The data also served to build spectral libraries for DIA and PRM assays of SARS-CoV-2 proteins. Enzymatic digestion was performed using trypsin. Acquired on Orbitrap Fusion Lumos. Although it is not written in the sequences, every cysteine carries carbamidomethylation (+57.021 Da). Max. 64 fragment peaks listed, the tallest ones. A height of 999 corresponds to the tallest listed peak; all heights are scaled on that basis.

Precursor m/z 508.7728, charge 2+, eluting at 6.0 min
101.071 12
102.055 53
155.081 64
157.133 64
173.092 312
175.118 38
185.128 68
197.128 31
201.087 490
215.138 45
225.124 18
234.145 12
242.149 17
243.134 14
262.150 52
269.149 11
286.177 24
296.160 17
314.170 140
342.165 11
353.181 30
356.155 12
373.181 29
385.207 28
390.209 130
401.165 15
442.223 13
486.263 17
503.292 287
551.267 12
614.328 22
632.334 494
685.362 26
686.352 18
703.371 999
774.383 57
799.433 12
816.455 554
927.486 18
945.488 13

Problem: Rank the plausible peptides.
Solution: AEIAEIQSR [high]

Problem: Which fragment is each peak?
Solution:
y6	703.371
y7	816.455
y5	632.334
b2	201.087
a2	173.092
y4	503.292
b3	314.170
y3	390.209
int(IA)	185.128
int(IA-CO)	157.133
E immonium	102.055
y2	262.150
int(EI-CO)	215.138
y1	175.118
y3-NH3	373.181
b4	385.207
y6-H2O	685.362
a3	286.177
y5-H2O	614.328
int(EI-H2O)	225.124
y8-H2O	927.486
y6-NH3	686.352
y4-NH3	486.263
int(IQ)	242.149
b3-H2O	296.160
int(EI)	243.134
Q immonium	101.071
y7-NH3	799.433

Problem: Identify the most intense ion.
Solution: m/z 703.371 = y6; the last 6 residues (AEIQSR), charge 1+.